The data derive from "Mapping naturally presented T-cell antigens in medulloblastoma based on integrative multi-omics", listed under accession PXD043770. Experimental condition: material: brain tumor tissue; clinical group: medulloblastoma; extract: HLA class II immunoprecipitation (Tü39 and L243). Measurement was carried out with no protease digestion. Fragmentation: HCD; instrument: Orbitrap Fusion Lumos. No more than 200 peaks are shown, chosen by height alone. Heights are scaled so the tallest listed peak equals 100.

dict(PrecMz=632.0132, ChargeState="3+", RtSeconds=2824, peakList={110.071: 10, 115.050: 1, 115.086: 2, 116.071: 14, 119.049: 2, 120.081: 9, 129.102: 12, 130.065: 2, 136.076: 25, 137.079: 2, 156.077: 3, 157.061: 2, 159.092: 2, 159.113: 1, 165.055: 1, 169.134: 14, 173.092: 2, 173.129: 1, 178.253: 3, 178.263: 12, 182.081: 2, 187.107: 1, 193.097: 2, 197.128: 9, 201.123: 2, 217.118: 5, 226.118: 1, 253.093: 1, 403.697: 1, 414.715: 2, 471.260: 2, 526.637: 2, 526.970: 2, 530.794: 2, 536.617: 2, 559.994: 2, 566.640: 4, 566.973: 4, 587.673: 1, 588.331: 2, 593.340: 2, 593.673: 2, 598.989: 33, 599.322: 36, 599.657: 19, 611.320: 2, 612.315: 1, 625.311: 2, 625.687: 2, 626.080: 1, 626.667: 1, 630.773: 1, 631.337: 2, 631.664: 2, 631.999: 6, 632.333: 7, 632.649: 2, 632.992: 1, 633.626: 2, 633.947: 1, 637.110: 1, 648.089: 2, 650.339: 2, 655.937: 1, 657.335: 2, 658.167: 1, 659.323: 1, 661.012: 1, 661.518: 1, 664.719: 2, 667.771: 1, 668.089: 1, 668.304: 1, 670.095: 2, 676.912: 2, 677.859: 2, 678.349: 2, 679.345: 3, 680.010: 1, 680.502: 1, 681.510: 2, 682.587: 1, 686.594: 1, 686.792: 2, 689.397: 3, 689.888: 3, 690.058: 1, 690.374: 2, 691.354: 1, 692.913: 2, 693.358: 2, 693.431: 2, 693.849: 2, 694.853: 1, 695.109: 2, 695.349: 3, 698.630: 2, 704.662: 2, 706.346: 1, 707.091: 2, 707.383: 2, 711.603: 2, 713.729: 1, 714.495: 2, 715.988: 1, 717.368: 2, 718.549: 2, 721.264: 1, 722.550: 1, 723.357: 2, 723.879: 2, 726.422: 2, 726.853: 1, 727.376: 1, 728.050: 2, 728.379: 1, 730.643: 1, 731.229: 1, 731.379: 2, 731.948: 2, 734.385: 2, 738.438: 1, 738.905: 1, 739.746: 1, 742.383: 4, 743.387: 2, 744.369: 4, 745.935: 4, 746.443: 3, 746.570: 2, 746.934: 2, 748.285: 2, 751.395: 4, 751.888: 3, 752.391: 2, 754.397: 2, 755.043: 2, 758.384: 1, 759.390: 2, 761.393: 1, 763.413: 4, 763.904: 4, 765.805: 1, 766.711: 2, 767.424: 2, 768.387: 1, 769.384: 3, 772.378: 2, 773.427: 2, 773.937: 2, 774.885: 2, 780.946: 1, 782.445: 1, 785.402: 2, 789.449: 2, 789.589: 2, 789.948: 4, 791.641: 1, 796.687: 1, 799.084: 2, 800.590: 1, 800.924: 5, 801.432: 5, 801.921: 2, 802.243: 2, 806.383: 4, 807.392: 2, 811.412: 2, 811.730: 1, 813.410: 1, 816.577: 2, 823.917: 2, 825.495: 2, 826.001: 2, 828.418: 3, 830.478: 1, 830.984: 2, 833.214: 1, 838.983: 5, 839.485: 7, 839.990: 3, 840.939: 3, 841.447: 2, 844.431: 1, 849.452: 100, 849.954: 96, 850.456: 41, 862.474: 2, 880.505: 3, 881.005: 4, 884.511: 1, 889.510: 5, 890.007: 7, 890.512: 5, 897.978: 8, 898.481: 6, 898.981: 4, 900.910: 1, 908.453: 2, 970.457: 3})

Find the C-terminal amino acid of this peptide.
Glycine [G].

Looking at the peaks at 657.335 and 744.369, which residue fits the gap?
The peaks are 87.034 apart, matching serine (S) with residue mass 87.032.

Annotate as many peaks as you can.
mz,ion
173.092,y_2 +PG
657.335,y_6
744.369,y_7 +S
970.457,y_9 +PE
751.395,y_13 2+
800.924,y_14 2+ +V
849.452,y_15 2+ +P
566.640,y_15 3+
897.978,y_16 2+ +P
598.989,y_16 3+
197.128,b_2 +VP
742.383,y_13-H2O 2+
840.939,y_15-NH3 2+
169.134,a_2
136.076,Y immonium
137.079,Y immonium iso1
566.973,y_15 3+ iso1
599.322,y_16 3+ iso1
599.657,y_16 3+ iso2
801.432,y_14 2+ iso1
841.447,y_15-NH3 2+ iso1
849.954,y_15 2+ iso1
850.456,y_15 2+ iso2
898.481,y_16 2+ iso1
898.981,y_16 2+ iso2

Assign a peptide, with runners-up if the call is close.
VPPVIRVYPESQAREPG (confidence 99%)